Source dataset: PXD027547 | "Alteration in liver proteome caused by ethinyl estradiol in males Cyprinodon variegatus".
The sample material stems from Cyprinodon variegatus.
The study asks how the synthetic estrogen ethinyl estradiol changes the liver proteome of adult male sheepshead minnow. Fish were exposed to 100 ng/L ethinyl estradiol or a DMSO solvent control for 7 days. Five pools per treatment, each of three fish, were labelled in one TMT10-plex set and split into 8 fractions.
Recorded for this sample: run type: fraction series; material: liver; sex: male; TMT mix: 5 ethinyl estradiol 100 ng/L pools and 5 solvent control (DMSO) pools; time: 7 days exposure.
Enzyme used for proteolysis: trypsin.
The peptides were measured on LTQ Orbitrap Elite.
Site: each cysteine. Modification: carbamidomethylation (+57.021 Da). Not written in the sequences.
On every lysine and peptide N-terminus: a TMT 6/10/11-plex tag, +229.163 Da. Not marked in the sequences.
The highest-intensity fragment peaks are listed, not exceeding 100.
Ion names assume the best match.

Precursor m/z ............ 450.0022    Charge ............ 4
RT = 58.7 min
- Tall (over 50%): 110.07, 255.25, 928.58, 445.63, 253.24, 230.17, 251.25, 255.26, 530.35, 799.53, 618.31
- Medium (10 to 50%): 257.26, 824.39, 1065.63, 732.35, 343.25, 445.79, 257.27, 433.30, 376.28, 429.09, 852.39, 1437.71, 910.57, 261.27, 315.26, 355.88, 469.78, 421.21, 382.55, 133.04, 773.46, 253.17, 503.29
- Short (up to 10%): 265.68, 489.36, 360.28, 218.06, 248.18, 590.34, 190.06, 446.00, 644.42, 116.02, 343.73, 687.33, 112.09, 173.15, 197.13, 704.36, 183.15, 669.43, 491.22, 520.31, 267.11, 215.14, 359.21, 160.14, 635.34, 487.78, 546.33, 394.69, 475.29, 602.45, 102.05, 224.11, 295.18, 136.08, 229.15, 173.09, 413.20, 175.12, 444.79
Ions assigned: 376.28 y1; 433.30 y2; 530.35 y3; 265.68 y3++; 343.73 y4++; 799.53 y5; 928.58 y6; 1065.63 y7; 355.88 y7+++; 590.34 y8++; 343.25 b1; 503.29 b2; 618.31 b3; 732.35 b4; 669.43 y4-NH3; 910.57 y6-H2O; 1437.71 y10-NH3; 852.39 b5-NH3; 491.22 b6-NH3++; 315.26 a1; 475.29 a2; 704.36 a4; 267.11 int. HE; 102.05 Imm-E; 110.07 Imm-H; 112.09 Imm-R-NH3; 133.04 Imm-C(cam); 230.17 cleaved tag
Plausible peptides:
1) LCDNHEIRPGK [99%]
Mods: only the fixed ones; Theoretical neutral mass: 1795.9769 Da; Cleavages seen: 10 of 10; Observed mass: 1795.980 Da; Order not fixed by the main ion series: none